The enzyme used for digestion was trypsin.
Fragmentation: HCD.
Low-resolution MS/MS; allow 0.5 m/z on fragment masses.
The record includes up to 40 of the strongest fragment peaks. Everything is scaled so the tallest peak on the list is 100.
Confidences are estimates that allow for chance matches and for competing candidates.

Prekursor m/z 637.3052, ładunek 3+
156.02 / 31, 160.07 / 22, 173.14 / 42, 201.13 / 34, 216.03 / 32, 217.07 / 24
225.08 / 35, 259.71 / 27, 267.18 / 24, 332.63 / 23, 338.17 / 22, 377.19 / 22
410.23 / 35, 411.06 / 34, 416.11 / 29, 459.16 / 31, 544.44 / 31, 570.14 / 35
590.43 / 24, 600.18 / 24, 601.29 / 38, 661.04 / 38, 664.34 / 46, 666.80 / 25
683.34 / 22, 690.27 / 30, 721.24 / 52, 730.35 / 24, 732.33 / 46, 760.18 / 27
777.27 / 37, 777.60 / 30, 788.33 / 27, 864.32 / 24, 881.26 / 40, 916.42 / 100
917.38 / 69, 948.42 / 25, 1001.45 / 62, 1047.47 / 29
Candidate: RLAC(+57.02)C(+57.02)VVGLC(+57.02)GPGPWAH [high]
Calculated monoisotopic mass: 1908.8909 Da; Mass error: +1.5 ppm; Intensity explained: 30%; Bond coverage: 6 of 16; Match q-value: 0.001; Precursor neutral mass: 1908.894 Da; Specificity: one end was not made by the enzyme; Stretches of unproven order: R1-V6, V7-G8, P12-A16
Assigned peaks: 916.42 b8; 917.38 b8 isotope; 721.24 y7; 664.34 y6; 881.26 y8; 156.02 y1; 459.16 b8 2+; 760.18 b6; 332.63 y6 2+